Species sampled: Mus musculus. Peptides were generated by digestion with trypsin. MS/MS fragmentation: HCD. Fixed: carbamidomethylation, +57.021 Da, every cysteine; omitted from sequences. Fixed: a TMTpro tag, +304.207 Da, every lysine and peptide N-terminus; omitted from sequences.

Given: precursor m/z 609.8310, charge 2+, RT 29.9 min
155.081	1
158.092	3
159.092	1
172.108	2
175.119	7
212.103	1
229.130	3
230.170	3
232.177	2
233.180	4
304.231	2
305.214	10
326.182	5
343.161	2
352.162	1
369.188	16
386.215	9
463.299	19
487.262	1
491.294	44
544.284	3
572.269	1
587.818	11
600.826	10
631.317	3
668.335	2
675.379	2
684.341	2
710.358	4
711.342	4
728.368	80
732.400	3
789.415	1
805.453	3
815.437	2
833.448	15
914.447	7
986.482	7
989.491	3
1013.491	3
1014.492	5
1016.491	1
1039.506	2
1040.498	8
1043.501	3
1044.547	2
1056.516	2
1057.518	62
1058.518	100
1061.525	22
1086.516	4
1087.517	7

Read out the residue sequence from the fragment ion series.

In neutral form, the 2+ precursor at m/z 609.8310 has a mass of 1217.647 Da.

y ladder, read from the C-terminal end, beginning with water plus a proton (19.018):
y1 175.119: +156.101 = R
y(n) 386.215: +211.096 = possibly N + P
y(n) 487.262: +101.047 = T
y(n) 544.284: +57.022 = G
y(n) 631.317: +87.033 = S
y(n) 728.368: +97.051 = P
Whole peptide (MH+) minus the last y ion: 490.29 = W with the terminal +304.21

b ions: N-terminus first, starting mass one proton (1.007):
b1 491.294: +490.287 = W with the terminal +304.21
b3 675.379: +184.085 = possibly P + S
b4 732.400: +57.021 = G
b5 833.448: +101.048 = T
b(n) 1044.547: +211.099 = possibly N + P
Difference between MH+ less water and the last b ion: 156.10 = R

From these steps alone: WPSGT<211.099>R.

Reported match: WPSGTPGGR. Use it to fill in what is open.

Gap 211.099 -> PGG (211.096)
The whole peptide comes to 1217.648 Da, against 1217.647 measured.

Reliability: very strong, 99%
What each peak is:
175.119 → y1
386.215 → y4
487.262 → y5
544.284 → y6
631.317 → y7
728.368 → y8
491.294 → b1
675.379 → b3
732.400 → b4
833.448 → b5
1044.547 → b8
158.092 → y1-NH3
369.188 → y4-NH3
710.358 → y8-H2O
711.342 → y8-NH3
815.437 → b5-H2O
463.299 → a1
805.453 → a5
600.826 → prec-H2O²⁺
155.081 → int PG
212.103 → int PGG
343.161 → int PSGT
159.092 → immonium W
305.214 → cleaved tag